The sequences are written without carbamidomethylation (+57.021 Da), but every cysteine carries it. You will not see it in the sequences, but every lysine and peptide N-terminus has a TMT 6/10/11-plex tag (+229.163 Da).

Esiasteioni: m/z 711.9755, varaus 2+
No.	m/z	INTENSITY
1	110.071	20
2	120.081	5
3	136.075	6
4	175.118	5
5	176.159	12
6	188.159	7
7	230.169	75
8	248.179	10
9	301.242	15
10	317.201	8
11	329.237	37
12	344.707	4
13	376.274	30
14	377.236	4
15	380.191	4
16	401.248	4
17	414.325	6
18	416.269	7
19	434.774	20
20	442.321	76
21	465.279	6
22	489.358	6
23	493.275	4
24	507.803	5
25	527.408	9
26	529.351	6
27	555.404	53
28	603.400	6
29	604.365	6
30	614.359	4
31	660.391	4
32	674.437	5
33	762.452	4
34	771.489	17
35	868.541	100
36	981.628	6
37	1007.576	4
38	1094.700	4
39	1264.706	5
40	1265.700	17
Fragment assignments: {"868.541": "y6", "442.321": "b2", "230.169": "tag ion", "555.404": "b3", "329.237": "b1", "376.274": "y1", "434.774": "y6(2+)", "771.489": "y5", "301.242": "a1", "527.408": "a3", "414.325": "a2", "603.400": "y3", "489.358": "y2", "981.628": "y7", "674.437": "y4", "380.191": "PPAN internal", "493.275": "PPANI internal", "1094.700": "y8"}
Suggested sequence: VLIPPANIK (99%)
PTMs: only the fixed ones; Elemental formula: C62[13C]8H121N13[15N]2O15; Theoretical neutral mass: 1421.9376 Da; Error: -0.8 ppm; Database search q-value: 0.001; Residues whose order the peaks leave open: none

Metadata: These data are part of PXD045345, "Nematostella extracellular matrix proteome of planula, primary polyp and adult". Organism: Nematostella vectensis. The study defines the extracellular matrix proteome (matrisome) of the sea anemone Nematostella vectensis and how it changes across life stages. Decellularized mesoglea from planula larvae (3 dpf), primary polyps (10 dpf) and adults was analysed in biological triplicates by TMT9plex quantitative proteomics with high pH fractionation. Experimental condition: material: decellularized mesoglea (extracellular matrix). The sample was digested using trypsin. Instrument = Q Exactive.